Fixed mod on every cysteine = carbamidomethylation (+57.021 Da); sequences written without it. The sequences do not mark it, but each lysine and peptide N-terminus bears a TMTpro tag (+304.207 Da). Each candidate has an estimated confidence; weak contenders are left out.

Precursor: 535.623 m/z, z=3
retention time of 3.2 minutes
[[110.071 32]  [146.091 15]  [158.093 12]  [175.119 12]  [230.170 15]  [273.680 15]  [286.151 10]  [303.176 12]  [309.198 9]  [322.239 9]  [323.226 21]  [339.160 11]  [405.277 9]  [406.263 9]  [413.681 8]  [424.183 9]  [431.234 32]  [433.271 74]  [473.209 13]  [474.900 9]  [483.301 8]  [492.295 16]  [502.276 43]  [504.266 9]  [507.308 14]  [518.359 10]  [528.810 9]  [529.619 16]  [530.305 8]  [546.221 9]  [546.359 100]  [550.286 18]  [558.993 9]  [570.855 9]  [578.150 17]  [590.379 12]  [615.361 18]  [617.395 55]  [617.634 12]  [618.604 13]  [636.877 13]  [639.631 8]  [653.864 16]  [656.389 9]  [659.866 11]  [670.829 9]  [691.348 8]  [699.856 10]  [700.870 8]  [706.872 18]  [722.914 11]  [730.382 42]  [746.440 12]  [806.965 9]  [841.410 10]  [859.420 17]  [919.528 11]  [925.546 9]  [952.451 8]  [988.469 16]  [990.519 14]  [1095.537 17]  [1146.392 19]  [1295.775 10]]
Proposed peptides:
1) QLAEEDLAQQR (prob. 99%)
PTMs: only the fixed ones
Matched intensity: 49%
Backbone bonds with an ion: 10 of 10
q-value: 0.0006
From protein: Plectin (PLEC, Q15149)
Position in protein: 2432-2442
Species: Homo sapiens
Stretches of unproven order: none
Peak annotations: 175.119 = y1 | 303.176 = y2 | 431.234 = y3 | 502.276 = y4 | 615.361 = y5 | 730.382 = y6 | 859.420 = y7 | 988.469 = y8 | 433.271 = b1 | 546.359 = b2 | 617.395 = b3 | 746.440 = b4 | 990.519 = b6 | 158.093 = y1-NH3 | 286.151 = y2-NH3 | 841.410 = y7-H2O | 405.277 = a1 | 518.359 = a2 | 529.619 = p-H2O+++

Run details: Sample organism: Homo sapiens. Experimental condition: run type: fraction series; material: spinal cord tissue; extract: high-pH reversed-phase peptide fraction; fraction: 43. Peptides were produced with trypsin as the protease. The instrument in this experiment was Orbitrap Astral; ions were fragmented by HCD.